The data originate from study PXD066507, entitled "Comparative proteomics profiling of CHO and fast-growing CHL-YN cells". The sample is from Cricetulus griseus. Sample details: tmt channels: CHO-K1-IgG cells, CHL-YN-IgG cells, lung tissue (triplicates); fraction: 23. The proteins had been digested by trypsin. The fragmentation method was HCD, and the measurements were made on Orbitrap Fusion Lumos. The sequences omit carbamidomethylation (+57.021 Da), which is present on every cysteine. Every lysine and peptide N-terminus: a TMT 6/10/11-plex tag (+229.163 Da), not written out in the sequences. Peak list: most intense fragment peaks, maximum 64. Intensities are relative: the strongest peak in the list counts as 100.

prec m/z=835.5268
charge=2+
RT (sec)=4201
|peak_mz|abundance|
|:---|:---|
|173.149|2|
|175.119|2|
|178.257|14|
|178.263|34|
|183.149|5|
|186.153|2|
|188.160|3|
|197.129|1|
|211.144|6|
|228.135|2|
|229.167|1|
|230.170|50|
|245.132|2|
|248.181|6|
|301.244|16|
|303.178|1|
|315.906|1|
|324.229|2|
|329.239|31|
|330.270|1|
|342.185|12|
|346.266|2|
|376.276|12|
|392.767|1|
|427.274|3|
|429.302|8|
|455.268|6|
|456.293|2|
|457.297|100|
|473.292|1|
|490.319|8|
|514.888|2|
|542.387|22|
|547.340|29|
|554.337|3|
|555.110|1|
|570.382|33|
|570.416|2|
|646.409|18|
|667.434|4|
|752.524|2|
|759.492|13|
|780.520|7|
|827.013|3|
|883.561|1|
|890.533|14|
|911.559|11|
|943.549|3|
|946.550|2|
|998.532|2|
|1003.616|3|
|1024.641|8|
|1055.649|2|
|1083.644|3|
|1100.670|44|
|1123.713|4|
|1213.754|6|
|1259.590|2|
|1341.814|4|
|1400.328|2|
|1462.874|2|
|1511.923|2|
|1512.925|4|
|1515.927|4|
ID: VQIPIMLVGNK
Confidence in the match: 99%
Mods: only the fixed ones
Formula: C71[13C]8H138N16[15N]2O18S
Calculated monoisotopic mass: 1669.0366 Da
Precursor mass error: +1.4 ppm
Intensity explained: 82%
Bond coverage: 10 of 10
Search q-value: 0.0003
Precursor neutral mass: 1669.039 Da
Stretches of unproven order: none
Labelled peaks: 183.149 (internal IP-28), 211.144 (internal IP), 230.170 (intact tag), 245.132 (internal IM), 301.244 (a1), 324.229 (internal IPI), 329.239 (b1), 342.185 (internal PIM), 376.276 (y1), 429.302 (a2), 455.268 (internal IPIM), 457.297 (b2), 473.292 (y2-17), 490.319 (y2), 542.387 (a3), 547.340 (y3), 554.337 (internal PIMLV), 570.382 (b3), 646.409 (y4), 667.434 (b4), 752.524 (a5), 759.492 (y5), 780.520 (b5), 827.013 (p-17^2), 883.561 (a6), 890.533 (y6), 911.559 (b6), 1003.616 (y7), 1024.641 (b7), 1083.644 (y8-17), 1100.670 (y8), 1123.713 (b8), 1213.754 (y9), 1341.814 (y10)